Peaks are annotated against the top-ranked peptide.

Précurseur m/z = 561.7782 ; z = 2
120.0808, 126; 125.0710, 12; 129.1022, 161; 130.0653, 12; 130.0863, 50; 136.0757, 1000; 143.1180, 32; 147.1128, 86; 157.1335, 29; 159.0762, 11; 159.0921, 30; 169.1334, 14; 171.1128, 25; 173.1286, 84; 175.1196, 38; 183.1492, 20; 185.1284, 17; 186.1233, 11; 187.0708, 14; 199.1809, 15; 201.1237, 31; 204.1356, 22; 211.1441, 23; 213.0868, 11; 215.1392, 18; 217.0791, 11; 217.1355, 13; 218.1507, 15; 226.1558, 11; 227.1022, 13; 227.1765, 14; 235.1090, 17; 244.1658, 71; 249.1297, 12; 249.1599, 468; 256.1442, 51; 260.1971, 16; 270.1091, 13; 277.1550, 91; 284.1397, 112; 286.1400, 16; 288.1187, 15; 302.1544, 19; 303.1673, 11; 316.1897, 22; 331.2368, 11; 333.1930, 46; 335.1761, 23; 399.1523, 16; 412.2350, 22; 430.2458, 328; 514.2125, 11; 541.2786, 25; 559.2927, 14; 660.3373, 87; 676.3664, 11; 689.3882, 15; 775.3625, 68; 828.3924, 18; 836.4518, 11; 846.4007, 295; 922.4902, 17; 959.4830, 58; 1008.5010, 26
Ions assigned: y1-H2O+ (129.1022), y1-NH3+ (130.0863), imm(Y) (136.0757), y1+ (147.1128), LA-CO internal (157.1335), AD-CO internal (159.0762), imm(W) (159.0921), LA internal (185.1284), AD internal (187.0708), EP internal (227.1022), a2+ (249.1599), PW-CO internal (256.1442), ADT-H2O internal (270.1091), b2+ (277.1550), PW internal (284.1397), ADT internal (288.1187), y2+ (333.1930), y3-H2O+ (412.2350), y3+ (430.2458), y4-H2O+ (541.2786), y4+ (559.2927), y5+ (660.3373), y6+ (775.3625), y7-H2O+ (828.3924), y7+ (846.4007), y8+ (959.4830)
Rank 1: YLADTEPWK (prob. 0.99)
Mods: none
Formula: C53H75N11O16
Theoretical neutral mass: 1121.5393 Da
Precursor error: +2.2 ppm
Explained intensity: 78%
Backbone bonds with an ion: 8 of 8
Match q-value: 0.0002
Precursor neutral mass: 1121.542 Da

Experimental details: Protein digestion was performed with trypsin. These are HCD spectra acquired on Q Exactive HF.